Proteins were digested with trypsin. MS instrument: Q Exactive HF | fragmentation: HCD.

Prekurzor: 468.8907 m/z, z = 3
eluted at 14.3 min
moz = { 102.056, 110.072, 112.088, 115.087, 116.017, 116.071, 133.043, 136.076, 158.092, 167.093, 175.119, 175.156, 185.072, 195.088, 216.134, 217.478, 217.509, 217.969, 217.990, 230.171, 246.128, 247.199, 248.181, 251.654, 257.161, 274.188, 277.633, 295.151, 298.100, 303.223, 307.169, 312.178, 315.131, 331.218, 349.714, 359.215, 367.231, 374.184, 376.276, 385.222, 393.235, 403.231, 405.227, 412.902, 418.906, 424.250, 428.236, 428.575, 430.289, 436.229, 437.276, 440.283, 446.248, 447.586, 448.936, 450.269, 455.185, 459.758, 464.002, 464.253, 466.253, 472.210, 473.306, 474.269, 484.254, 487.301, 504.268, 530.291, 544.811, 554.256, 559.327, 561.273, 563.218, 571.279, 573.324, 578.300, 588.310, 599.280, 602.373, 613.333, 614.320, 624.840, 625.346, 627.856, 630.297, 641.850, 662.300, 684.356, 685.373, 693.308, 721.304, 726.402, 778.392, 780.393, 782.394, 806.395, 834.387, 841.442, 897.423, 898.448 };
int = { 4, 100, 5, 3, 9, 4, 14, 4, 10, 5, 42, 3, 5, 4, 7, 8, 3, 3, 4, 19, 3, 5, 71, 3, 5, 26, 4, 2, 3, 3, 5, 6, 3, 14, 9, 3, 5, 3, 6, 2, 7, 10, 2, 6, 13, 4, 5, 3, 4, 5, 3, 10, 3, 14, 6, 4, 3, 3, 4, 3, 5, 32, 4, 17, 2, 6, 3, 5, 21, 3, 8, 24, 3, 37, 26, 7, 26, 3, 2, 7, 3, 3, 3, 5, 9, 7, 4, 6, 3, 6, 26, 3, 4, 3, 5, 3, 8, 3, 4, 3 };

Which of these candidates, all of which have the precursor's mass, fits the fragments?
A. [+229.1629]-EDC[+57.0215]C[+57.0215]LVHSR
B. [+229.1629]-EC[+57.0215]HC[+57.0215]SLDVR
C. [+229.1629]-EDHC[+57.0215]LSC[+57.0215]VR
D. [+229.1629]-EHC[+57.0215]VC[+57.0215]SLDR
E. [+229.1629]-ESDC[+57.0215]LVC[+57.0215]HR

E, [+229.1629]-ESDC[+57.0215]LVC[+57.0215]HR. How many b and y ions match? 2 for A, 4 for B, 3 for C, 3 for D and 10 for E.

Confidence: 99%
Annotation:
102.056,immonium E
110.072,immonium H
112.088,immonium R-17
133.043,immonium C(cam)
158.092,y1-17
175.119,y1
230.171,cleaved tag
277.633,y4-17^2+
295.151,y2-17
312.178,y2
331.218,a1
359.215,b1
428.236,b2-18
446.248,b2
455.185,y3-17
472.210,y3
554.256,y4-17
561.273,b3
571.279,y4
684.356,y5
693.308,a4
721.304,b4
806.395,a5
834.387,b5